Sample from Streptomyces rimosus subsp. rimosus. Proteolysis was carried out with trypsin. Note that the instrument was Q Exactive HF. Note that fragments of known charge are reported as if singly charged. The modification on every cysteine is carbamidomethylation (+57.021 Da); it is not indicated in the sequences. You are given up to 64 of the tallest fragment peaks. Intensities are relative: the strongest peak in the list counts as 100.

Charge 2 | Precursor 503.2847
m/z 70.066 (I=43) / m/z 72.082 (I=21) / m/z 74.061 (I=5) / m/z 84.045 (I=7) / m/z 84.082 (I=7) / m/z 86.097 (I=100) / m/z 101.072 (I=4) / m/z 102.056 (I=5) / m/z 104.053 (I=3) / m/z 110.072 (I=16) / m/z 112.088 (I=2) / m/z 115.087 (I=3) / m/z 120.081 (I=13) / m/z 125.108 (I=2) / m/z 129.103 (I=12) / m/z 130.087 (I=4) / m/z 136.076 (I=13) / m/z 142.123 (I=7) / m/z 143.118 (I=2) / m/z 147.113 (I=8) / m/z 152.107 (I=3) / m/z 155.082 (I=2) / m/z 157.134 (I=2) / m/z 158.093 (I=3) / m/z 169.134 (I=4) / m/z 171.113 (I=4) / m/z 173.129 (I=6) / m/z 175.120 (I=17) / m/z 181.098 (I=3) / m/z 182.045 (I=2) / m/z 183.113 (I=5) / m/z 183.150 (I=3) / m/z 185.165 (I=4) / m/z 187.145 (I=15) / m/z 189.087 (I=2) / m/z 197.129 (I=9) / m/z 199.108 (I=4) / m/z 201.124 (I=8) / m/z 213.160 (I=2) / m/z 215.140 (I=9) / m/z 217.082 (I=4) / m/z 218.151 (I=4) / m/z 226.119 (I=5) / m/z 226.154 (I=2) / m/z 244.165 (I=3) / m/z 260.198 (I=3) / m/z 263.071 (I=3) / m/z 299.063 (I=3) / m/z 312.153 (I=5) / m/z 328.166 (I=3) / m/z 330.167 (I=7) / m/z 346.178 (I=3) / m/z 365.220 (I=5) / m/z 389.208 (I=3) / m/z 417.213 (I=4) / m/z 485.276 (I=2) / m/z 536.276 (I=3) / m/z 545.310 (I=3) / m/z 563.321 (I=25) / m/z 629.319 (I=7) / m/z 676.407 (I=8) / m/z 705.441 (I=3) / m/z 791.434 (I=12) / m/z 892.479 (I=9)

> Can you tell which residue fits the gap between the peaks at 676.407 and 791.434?
Delta = 115.027; match: aspartate (D) (residue mass 115.027).

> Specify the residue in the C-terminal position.
Lysine, written K.

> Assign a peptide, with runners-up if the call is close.
LTDLPTFAK, 0.99

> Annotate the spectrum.
70.066  imm(P)
74.061  imm(T)
84.082  imm(K-NH3)
86.097  imm(L/I)
120.081  imm(F)
129.103  y1-H2O
130.087  y1-NH3
147.113  y1
171.113  internal PT-CO
181.098  internal PT-H2O
187.145  a2
189.087  internal TD-CO
197.129  b2-H2O
199.108  internal PT
201.124  y2-NH3
215.140  b2
217.082  internal TD
218.151  y2
312.153  b3-H2O
328.166  internal PTF-H2O
330.167  b3
346.178  internal PTF
365.220  y3
417.213  internal PTFA
545.310  y5-H2O
563.321  y5
676.407  y6
791.434  y7
892.479  y8

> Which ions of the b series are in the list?
b2 and b3.

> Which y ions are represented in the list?
y1, y2, y3, y5, y6, y7 and y8.